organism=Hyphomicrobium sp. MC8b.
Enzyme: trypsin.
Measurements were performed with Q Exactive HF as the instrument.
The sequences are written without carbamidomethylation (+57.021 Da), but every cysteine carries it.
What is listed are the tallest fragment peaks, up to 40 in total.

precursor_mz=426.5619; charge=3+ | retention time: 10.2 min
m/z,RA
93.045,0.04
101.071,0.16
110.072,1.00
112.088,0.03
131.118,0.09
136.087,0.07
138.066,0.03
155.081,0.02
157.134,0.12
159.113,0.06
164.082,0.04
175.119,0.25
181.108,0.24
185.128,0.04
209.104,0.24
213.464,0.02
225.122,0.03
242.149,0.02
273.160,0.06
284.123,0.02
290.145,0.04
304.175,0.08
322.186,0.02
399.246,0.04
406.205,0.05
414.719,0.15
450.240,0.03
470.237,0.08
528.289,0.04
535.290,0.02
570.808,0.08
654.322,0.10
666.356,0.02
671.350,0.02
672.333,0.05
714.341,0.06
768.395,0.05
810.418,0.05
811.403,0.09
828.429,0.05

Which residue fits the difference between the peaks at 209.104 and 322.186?
Subtraction gives 113.082, which matches the residue mass of leucine or isoleucine (L/I) (113.084).

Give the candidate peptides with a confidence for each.
1. HALQPGEVRDR | 0.99

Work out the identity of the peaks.
- Imm-Q, 101.07
- Imm-H, 110.07
- Imm-R-NH3, 112.09
- internal PG, 155.08
- internal AL-CO, 157.13
- y1, 175.12
- a2, 181.11
- internal AL, 185.13
- b2, 209.10
- internal LQ, 242.15
- y4++, 273.16
- internal PGE, 284.12
- y2, 290.15
- b3-H2O, 304.18
- b3, 322.19
- y7-NH3++, 406.21
- y7++, 414.72
- b4, 450.24
- y8-NH3++, 470.24
- y4-NH3, 528.29
- y9++, 535.29
- y10++, 570.81
- internal PGEVRD, 654.32
- y7-H2O, 810.42
- y7-NH3, 811.40
- y7, 828.43

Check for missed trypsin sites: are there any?
The peptide has 1, after R9.